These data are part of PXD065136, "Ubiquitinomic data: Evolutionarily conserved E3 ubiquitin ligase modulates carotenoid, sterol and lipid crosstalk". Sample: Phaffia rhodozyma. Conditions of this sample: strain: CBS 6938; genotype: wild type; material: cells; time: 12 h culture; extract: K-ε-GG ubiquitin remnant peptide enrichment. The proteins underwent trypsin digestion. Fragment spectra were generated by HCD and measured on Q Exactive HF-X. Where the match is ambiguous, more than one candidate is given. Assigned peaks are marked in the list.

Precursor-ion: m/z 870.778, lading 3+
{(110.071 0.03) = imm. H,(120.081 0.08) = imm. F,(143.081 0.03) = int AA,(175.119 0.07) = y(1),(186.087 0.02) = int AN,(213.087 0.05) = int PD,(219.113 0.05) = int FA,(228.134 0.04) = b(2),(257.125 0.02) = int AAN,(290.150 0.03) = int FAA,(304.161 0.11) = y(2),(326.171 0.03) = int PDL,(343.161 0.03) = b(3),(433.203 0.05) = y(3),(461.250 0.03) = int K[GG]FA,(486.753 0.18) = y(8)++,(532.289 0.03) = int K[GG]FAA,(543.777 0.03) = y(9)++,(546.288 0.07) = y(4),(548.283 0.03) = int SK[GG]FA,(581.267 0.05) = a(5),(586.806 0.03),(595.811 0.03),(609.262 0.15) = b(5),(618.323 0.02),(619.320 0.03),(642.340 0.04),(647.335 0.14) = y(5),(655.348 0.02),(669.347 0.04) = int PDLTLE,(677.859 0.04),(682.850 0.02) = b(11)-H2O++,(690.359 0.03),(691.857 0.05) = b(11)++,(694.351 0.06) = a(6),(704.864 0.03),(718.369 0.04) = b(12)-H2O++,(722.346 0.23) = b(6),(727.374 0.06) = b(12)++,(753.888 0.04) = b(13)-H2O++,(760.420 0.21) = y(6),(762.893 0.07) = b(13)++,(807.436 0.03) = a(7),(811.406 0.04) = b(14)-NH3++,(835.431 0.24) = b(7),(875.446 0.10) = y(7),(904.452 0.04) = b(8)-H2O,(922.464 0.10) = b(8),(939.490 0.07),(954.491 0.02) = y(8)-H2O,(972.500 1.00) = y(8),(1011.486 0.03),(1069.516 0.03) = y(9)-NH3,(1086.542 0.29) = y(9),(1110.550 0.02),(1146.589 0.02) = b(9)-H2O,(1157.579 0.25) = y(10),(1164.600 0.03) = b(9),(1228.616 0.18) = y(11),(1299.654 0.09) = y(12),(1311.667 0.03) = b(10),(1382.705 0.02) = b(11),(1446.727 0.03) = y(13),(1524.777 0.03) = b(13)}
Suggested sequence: LNDEHILSK[GG]FAAANPDLTLEER
Estimated confidence: confident, 99%
Elemental formula: C113H180N32O39 | Theoretical neutral mass: 2609.3085 Da | Bonds covered: 19 of 21 | From protein: Acetyl CoA carboxylase (A0A0F7SL53) | Location: 2112-2133 | Protein's organism: Phaffia rhodozyma | Neutral mass: 2609.312 Da